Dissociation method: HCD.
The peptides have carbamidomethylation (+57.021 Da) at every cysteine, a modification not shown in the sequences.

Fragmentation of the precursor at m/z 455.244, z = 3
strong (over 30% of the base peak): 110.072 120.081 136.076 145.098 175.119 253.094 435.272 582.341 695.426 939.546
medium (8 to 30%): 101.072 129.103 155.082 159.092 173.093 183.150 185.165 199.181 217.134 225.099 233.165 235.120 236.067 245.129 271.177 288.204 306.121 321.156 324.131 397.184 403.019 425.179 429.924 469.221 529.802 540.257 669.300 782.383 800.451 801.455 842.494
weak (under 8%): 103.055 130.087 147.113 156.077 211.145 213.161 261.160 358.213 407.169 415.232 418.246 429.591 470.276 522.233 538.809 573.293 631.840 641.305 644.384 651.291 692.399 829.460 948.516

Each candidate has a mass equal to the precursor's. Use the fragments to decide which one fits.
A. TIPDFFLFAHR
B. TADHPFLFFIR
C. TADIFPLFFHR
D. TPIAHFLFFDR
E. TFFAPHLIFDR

B fits best.

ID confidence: 99%
Interpreted peaks: 175.119 y1, 288.204 y2, 435.272 y3, 582.341 y4, 695.426 y5, 842.494 y6, 939.546 y7, 470.276 y7^2, 538.809 y8^2, 631.840 y10^2, 173.093 b2, 425.179 b4, 522.233 b5, 669.300 b6, 782.383 b7, 271.177 y2-NH3, 418.246 y3-NH3, 155.082 b2-H2O, 407.169 b4-H2O, 651.291 b6-H2O, 145.098 a2, 397.184 a4, 641.305 a6, 217.134 internal PF-CO, 225.099 internal DH-CO, 233.165 internal FL-CO, 235.120 internal HP, 245.129 internal PF, 253.094 internal DH, 261.160 internal FL, 324.131 internal ADH, 358.213 internal PFL, 110.072 H immonium, 120.081 F immonium